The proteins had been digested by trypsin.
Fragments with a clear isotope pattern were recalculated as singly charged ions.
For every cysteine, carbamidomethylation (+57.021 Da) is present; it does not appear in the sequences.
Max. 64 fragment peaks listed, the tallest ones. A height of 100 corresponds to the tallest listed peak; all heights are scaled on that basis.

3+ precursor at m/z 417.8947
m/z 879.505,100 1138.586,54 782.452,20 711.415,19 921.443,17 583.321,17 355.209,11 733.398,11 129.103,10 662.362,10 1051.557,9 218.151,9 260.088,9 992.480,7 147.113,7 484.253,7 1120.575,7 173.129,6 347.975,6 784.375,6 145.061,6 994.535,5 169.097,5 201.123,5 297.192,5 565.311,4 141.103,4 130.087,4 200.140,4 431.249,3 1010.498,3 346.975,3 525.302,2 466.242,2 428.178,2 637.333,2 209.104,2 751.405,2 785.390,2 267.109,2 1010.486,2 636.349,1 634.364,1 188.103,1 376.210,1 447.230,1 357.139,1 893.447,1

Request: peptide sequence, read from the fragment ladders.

The precursor is at m/z 417.8947, its charge is 3+, and its neutral mass is 1250.662 Da.

y ions: C-terminus first, starting mass water plus a proton (19.018):
y1 147.113: +128.095 = K
y2 218.151: +71.038 = A
y3 355.209: +137.058 = H
y4 484.253: +129.044 = E
y5 583.321: +99.068 = V
y6 711.415: +128.094 = K
y7 782.452: +71.037 = A
y8 879.505: +97.053 = P
y9 994.535: +115.030 = D
y10 1051.557: +57.022 = G
y11 1138.586: +87.029 = S
The gap from the last y ion to the whole peptide (MH+) is 113.08, which corresponds to L/I

Assigned peptide ISGDPAKVEHAK, theoretical mass 1250.662 Da. Caveat: nothing in these steps tells L from I.

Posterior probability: 99%
Peak assignments: 129.103 y1-18 | 130.087 y1-17 | 141.103 internal-PA-28 | 145.061 internal-SG | 147.113 y1 | 169.097 internal-PA | 173.129 a2 | 200.140 y2-18 | 201.123 b2 | 209.104 internal-HA | 218.151 y2 | 260.088 internal-SGD | 267.109 internal-EH | 297.192 internal-PAK | 355.209 y3 | 357.139 internal-SGDP | 431.249 y8-18(2+) | 466.242 y4-18 | 484.253 y4 | 525.302 internal-PAKVE | 565.311 y5-18 | 583.321 y5 | 662.362 internal-PAKVEH | 711.415 y6 | 751.405 b8-17 | 782.452 y7 | 879.505 y8 | 994.535 y9 | 1051.557 y10 | 1120.575 y11-18 | 1138.586 y11